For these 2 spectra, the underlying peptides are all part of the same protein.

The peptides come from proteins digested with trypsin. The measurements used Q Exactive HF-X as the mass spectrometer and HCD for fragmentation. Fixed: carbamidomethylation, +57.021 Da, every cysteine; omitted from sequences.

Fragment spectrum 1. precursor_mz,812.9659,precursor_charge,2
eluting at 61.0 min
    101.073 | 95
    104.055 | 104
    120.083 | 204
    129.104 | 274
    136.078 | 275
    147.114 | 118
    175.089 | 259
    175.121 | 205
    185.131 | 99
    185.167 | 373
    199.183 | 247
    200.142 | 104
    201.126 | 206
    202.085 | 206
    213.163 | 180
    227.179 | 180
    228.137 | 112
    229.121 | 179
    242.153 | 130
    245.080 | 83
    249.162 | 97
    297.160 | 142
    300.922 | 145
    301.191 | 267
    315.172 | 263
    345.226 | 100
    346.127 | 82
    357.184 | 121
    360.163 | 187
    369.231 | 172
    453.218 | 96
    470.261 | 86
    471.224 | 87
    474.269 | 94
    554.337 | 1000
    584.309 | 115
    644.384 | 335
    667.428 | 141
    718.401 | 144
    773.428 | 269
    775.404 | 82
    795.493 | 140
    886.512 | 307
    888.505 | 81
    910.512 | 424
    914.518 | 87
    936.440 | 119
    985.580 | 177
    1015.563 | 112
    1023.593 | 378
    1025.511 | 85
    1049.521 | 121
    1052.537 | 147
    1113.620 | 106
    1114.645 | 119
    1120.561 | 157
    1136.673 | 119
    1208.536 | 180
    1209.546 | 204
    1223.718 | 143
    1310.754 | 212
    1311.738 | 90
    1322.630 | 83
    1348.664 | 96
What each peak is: 147.114 [y_1], 301.191 [y_3], 554.337 [y_6], 667.428 [y_7], 795.493 [y_8], 910.512 [y_9], 1023.593 [y_10], 1136.673 [y_11], 1223.718 [y_12], 1310.754 [y_13], 202.085 [b_2], 315.172 [b_3], 129.104 [y_1-H2O], 297.160 [b_3-H2O], 471.224 [b_5-H2O], 584.309 [b_6-H2O], 357.184 [int. LDQ], 101.073 [Q immonium]
Match: NSLSSLLDQIPGVGPK, probability 90%
Apparently also in the isolation window: KINMEYNDEAIQVLEGLEAVR/3 at m/z 812.10, with 175.121 [y_1], 345.226 [y_3], 644.384 [y_6], 773.428 [y_7], 886.512 [y_8], 985.580 [y_9], 1208.536 [b_10]

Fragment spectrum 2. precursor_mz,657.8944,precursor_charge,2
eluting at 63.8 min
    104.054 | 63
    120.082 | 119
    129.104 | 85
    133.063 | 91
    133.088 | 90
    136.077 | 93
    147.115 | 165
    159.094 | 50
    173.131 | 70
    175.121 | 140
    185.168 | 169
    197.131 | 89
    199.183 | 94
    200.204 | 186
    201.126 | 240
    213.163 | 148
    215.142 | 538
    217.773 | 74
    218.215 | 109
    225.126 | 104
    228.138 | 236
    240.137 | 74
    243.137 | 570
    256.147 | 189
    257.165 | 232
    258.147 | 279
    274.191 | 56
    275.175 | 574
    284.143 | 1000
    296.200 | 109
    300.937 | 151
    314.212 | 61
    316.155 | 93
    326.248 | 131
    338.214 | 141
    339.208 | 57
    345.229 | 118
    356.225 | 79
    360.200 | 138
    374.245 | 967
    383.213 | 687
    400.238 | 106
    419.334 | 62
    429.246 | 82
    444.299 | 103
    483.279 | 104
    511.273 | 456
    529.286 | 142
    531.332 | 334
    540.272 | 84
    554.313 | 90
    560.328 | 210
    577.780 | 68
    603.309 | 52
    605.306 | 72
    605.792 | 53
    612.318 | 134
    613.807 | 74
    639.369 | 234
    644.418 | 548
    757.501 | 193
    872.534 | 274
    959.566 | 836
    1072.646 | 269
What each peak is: 175.121 [y_1], 274.191 [y_2], 345.229 [y_3], 444.299 [y_4], 531.332 [y_5], 644.418 [y_6], 757.501 [y_7], 872.534 [y_8], 959.566 [y_9], 1072.646 [y_10], 243.137 [b_2], 356.225 [b_3], 257.165 [y_2-NH3], 225.126 [b_2-H2O], 338.214 [b_3-H2O], 540.272 [b_5-H2O], 215.142 [a_2], 240.137 [int. SVA-H2O], 258.147 [int. SVA], 296.200 [int. LIS-H2O], 314.212 [int. LIS], 316.155 [int. ISD]
Match: ELISDILSVAVR, probability 99%

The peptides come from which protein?
UvrABC system protein C (uvrC, A0AAW9JQI7, Carnobacterium maltaromaticum).

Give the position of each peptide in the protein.
ELISDILSVAVR (317-328), NSLSSLLDQIPGVGPK (535-550).

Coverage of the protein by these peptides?
They account for 28 of the protein's 590 residues (5%).